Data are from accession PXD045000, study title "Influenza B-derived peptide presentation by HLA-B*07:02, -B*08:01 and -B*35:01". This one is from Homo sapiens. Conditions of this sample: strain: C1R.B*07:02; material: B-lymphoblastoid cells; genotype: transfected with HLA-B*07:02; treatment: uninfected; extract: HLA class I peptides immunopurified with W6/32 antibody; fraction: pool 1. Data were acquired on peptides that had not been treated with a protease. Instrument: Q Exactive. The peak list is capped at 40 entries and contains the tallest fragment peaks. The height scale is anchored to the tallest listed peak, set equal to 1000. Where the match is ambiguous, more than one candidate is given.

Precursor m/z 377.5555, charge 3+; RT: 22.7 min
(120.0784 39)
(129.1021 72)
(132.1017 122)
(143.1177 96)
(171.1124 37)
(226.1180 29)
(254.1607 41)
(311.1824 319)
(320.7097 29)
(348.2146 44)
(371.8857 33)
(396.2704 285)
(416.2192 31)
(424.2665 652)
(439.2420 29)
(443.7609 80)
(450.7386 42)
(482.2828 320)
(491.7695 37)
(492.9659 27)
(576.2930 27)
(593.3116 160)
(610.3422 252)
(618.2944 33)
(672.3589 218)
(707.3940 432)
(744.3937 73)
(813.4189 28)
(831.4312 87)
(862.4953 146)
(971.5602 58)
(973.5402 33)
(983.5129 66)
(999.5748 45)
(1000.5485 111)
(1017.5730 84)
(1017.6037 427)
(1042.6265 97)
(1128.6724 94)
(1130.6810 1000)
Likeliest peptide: RPGLPQGRHL
ID confidence: 0.99
Mods: none
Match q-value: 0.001
Precursor neutral mass: 1129.645 Da
Identified fragments: 132.1017 is y1+; 482.2828 is y4+; 610.3422 is y5+; 707.3940 is y6+; 254.1607 is b2+; 311.1824 is b3+; 424.2665 is b4+; 862.4953 is b8+; 593.3116 is y5-NH3+; 491.7695 is b9-NH3++; 396.2704 is a4+; 143.1177 is int(GL-CO); 171.1124 is int(GL); 226.1180 is int(PQ); 439.2420 is int(PQGR)